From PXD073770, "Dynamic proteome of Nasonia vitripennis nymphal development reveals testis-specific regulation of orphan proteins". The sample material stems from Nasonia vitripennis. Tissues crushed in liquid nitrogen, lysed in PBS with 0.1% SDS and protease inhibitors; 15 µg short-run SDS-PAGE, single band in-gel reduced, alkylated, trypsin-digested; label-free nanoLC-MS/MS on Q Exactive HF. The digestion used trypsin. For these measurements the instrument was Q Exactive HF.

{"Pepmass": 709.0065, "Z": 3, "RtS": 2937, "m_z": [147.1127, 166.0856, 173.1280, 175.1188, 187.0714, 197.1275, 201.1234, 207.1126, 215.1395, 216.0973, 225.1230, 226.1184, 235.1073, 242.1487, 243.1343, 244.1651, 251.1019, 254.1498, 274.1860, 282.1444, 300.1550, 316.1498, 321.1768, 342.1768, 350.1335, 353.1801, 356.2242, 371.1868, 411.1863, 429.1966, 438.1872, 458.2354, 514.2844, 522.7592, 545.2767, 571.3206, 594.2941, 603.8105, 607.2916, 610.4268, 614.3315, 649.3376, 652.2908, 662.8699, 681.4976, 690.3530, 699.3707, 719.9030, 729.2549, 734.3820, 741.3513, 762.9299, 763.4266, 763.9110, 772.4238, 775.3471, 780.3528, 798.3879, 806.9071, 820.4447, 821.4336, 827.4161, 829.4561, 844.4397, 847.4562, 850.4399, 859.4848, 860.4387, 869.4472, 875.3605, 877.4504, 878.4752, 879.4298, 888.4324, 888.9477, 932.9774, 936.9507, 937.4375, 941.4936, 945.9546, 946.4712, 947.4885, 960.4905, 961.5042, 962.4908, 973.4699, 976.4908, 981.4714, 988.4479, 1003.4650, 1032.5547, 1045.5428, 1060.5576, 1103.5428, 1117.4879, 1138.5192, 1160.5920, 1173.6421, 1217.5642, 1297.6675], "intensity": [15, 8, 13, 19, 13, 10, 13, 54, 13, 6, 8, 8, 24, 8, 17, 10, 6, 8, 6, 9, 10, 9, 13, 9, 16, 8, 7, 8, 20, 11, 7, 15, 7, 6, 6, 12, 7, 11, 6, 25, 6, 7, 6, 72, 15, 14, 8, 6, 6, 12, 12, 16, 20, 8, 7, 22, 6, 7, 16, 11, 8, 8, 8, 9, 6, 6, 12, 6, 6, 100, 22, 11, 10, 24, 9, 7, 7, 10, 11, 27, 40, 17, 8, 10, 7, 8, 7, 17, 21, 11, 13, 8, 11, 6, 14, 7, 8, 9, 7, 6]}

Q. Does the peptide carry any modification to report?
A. None.

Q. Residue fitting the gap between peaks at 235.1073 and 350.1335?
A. Observed 115.0262, residue mass 115.0269, matched to aspartate (D).

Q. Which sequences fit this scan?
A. YADYSLDHQANLYLHSSK [very strong]

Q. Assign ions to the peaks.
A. 207.1126 -> a2, 945.9546 -> y16^2, 888.4324 -> y15^2, 235.1073 -> b2, 981.4714 -> y17^2, 806.9071 -> y14^2, 350.1335 -> b3, 147.1127 -> y1, 458.2354 -> y4, 321.1768 -> y3, 1032.5547 -> y9, 571.3206 -> y5, 734.3820 -> y6, 879.4298 -> y15-18^2, 961.5042 -> y8, 937.4375 -> b16-18^2, 316.1498 -> internal SLD, 1160.5920 -> y10, 829.4561 -> y7-18, 798.3879 -> y14-17^2, 936.9507 -> y16-18^2, 649.3376 -> y11^2, 847.4562 -> y7, 1297.6675 -> y11

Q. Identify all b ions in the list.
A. b2 and b3.